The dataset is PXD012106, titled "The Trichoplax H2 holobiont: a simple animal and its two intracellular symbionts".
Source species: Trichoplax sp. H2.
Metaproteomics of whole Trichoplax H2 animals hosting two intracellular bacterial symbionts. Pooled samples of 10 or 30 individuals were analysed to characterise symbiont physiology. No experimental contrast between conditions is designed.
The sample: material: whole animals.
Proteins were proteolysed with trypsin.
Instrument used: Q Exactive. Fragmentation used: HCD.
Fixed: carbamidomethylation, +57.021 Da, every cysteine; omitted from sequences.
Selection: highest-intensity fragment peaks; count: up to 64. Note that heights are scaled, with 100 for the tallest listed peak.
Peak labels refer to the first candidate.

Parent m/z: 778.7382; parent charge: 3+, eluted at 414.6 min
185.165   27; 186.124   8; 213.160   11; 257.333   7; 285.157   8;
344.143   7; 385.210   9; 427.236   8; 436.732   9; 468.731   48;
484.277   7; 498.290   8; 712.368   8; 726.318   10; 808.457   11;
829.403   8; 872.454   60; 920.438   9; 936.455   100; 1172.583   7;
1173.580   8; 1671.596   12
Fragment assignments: 726.318 (y6+), 936.455 (y8+), 468.731 (y8++), 213.160 (b2+), 498.290 (b5+), 1172.583 (b11+), 872.454 (y8-CH4SO+), 436.732 (y8-CH4SO++), 185.165 (a2+), 344.143 (int LDD), 385.210 (int VVDA), 1173.580 (b11+ isotope)
Sequence: IVVDAVTMLDDLLPLDM(+15.99)IGM(+15.99)K, probability 0.90
Mass error: -0.2 ppm
Matched intensity: 78%
Cleavages seen: 5 of 20
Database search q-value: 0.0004